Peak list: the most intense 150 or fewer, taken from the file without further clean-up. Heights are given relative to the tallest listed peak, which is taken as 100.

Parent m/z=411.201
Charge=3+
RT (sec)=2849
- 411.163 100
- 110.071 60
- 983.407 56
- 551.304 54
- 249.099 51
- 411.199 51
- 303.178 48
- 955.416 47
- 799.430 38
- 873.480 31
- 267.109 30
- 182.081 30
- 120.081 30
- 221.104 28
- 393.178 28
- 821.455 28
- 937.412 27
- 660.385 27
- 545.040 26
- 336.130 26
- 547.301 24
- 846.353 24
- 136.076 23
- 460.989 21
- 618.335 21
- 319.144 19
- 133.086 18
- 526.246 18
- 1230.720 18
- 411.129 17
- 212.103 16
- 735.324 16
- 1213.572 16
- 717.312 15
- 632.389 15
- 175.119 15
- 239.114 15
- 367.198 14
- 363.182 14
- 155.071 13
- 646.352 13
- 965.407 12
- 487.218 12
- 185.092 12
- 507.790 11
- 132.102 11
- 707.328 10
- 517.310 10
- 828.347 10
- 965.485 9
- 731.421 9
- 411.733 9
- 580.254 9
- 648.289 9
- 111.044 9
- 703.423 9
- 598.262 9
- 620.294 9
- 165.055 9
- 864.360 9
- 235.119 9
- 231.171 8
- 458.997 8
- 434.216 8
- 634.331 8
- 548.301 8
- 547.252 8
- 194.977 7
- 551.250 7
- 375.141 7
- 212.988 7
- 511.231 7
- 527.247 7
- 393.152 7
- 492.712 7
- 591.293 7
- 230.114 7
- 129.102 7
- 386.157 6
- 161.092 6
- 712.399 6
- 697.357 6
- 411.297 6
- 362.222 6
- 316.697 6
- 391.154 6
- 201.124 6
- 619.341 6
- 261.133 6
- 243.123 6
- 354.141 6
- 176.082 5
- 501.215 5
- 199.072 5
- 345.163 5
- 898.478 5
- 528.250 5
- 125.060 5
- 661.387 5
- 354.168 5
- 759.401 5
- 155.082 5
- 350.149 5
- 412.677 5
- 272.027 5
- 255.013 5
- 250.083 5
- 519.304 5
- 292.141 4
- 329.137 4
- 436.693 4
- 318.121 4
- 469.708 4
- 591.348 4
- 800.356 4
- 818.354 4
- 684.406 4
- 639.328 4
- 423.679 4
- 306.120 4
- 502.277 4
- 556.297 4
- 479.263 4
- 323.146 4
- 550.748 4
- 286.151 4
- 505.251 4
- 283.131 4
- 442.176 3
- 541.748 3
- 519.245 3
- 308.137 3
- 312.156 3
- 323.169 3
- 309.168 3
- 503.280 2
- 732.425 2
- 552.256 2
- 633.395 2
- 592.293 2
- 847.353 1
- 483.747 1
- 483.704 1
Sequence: EHSPFHEHVL (99%)
Mods: none
Elemental formula: C56H78N16O16
Calculated monoisotopic mass: 1230.5782 Da
Explained intensity: 28%
Cleavages seen: 7 of 9
Precursor neutral mass: 1230.581 Da
What each peak is: imm H 110.071, imm F 120.081, y1 132.102, y2 231.171, a2 239.114, b2-H2O 249.099, b2 267.109, b3-H2O 336.130, b3 354.141, parent+++ 411.199, b7-H2O++ 423.679, y4-H2O 479.263, b8++ 501.215, int. PFHE 511.231, b9-H2O++ 541.748, b9++ 550.748, b5-H2O 580.254, b5 598.262, y5 634.331, int. PFHEH 648.289, a6 707.328, b6-H2O 717.312, b6 735.324, b7-H2O 846.353, b7-H2O isotope 847.353, b7 864.360, y8 965.485, b8-H2O 983.407
Likely also present: GPHAALLAA, charge 2, m/z 410.74; its peaks: b2 155.082, y2 161.092, b3 292.141, b5 434.216, b6 547.301, b7 660.385, b8 731.421

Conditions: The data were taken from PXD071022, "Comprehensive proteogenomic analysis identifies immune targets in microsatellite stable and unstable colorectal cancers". Sample from Homo sapiens. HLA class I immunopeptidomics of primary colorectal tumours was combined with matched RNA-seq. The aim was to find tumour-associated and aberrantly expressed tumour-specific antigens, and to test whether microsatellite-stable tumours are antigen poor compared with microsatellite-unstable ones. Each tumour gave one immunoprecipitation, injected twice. The experiment did not involve protease digestion of the sample. Spectra were acquired on Orbitrap Ascend.